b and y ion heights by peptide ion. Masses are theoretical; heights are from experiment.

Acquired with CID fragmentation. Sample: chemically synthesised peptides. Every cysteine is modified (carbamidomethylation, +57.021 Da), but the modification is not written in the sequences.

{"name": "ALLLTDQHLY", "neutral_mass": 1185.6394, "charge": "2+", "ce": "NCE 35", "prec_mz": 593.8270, "msms": [[1115.609, 1, "y9"], [1005.573, 128, "b9"], [1002.525, 272, "y8"], [892.489, 72, "b8"], [889.441, 638, "y7"], [776.357, 1000, "y6"], [755.430, 41, "b7"], [675.310, 343, "y5"], [627.371, 66, "b6"], [560.283, 120, "y4"], [558.308, 30, "y9²⁺"], [512.344, 149, "b5"], [503.290, 80, "b9²⁺"], [501.766, 624, "y8²⁺"], [446.748, 51, "b8²⁺"], [445.224, 25, "y7²⁺"], [432.224, 81, "y3"], [411.297, 223, "b4"], [388.682, 5, "y6²⁺"], [338.158, 1, "y5²⁺"], [298.213, 462, "b3"], [295.165, 31, "y2"], [185.128, 122, "b2"], [182.081, 23, "y1"]]}

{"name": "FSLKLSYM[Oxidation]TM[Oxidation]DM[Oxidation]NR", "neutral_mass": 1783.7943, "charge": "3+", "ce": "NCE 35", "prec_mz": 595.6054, "msms": [[1234.585, 3, "b10"], [1109.406, 2, "y8"], [1087.549, 27, "b9"], [986.502, 90, "b8"], [946.343, 13, "y7"], [839.466, 171, "b7"], [819.370, 199, "y13²⁺"], [805.849, 86, "b13²⁺"], [799.307, 296, "y6"], [775.854, 607, "y12²⁺"], [748.827, 57, "b12²⁺"], [719.312, 124, "y11²⁺"], [698.260, 187, "y5"], [676.403, 163, "b6"], [675.309, 83, "b11²⁺"], [655.265, 126, "y10²⁺"], [617.796, 55, "b10²⁺"], [589.371, 1000, "b5"], [555.207, 193, "y8²⁺"], [551.224, 313, "y4"], [544.278, 76, "b9²⁺"], [493.754, 247, "b8²⁺"], [476.287, 67, "b4"], [473.675, 149, "y7²⁺"], [436.197, 82, "y3"], [420.237, 33, "b7²⁺"], [400.157, 180, "y6²⁺"], [349.633, 49, "y5²⁺"], [348.192, 15, "b3"], [295.189, 4, "b5²⁺"], [289.162, 39, "y2"], [276.116, 7, "y4²⁺"], [235.108, 108, "b2"], [175.119, 14, "y1"]]}

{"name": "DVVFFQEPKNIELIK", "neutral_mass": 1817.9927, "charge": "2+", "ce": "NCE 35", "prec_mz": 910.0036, "msms": [[1672.895, 89, "b14"], [1604.905, 12, "y13"], [1559.810, 143, "b13"], [1505.836, 154, "y12"], [1446.726, 160, "b12"], [1358.768, 342, "y11"], [1317.684, 65, "b11"], [1211.699, 265, "y10"], [1204.600, 47, "b10"], [1090.557, 14, "b9"], [1083.641, 426, "y9"], [962.462, 5, "b8"], [954.598, 1000, "y8"], [865.409, 221, "b7"], [857.545, 58, "y7"], [836.951, 10, "b14²⁺"], [802.956, 240, "y13²⁺"], [736.366, 57, "b6"], [729.451, 88, "y6"], [679.888, 264, "y11²⁺"], [659.346, 35, "b11²⁺"], [615.408, 43, "y5"], [608.308, 94, "b5"], [606.353, 28, "y10²⁺"], [602.803, 22, "b10²⁺"], [545.782, 12, "b9²⁺"], [542.324, 4, "y9²⁺"], [502.324, 69, "y4"], [477.803, 6, "y8²⁺"], [461.239, 110, "b4"], [429.276, 2, "y7²⁺"], [373.281, 71, "y3"], [314.171, 125, "b3"], [260.197, 17, "y2"]]}